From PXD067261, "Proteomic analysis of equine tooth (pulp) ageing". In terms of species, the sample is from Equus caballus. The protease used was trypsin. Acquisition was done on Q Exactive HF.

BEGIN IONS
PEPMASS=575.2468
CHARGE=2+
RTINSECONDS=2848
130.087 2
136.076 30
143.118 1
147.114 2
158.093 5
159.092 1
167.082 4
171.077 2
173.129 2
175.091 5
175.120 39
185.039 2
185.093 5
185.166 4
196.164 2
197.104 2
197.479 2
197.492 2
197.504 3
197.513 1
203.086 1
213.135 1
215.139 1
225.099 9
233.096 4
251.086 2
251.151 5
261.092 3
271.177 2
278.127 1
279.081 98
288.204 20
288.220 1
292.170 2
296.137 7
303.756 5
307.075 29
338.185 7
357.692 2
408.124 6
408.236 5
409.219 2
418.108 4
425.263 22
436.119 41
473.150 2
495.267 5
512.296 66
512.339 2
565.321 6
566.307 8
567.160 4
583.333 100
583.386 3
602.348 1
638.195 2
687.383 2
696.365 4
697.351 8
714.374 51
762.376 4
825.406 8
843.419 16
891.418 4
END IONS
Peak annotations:
* 175.120 = y1+
* 288.204 = y2+
* 425.263 = y3+
* 512.296 = y4+
* 583.333 = y5+
* 292.170 = y5++
* 714.374 = y6+
* 357.692 = y6++
* 843.419 = y7+
* 307.075 = b2+
* 436.119 = b3+
* 567.160 = b4+
* 638.195 = b5+
* 158.093 = y1-NH3+
* 271.177 = y2-NH3+
* 408.236 = y3-NH3+
* 495.267 = y4-NH3+
* 565.321 = y5-H2O+
* 566.307 = y5-NH3+
* 696.365 = y6-H2O+
* 697.351 = y6-NH3+
* 825.406 = y7-H2O+
* 418.108 = b3-H2O+
* 279.081 = a2+
* 408.124 = a3+
* 175.091 = MA-CO internal
* 197.104 = SH-CO internal
* 203.086 = MA internal
* 225.099 = SH internal
* 233.096 = EM-CO internal
* 251.151 = HL internal
* 261.092 = EM internal
* 278.127 = ASH-H2O internal
* 296.137 = ASH internal
* 338.185 = SHL internal
* 409.219 = ASHL internal
* 136.076 = Imm-Y
Possible peptides:
- C(+39.99)YEMASHLR	medium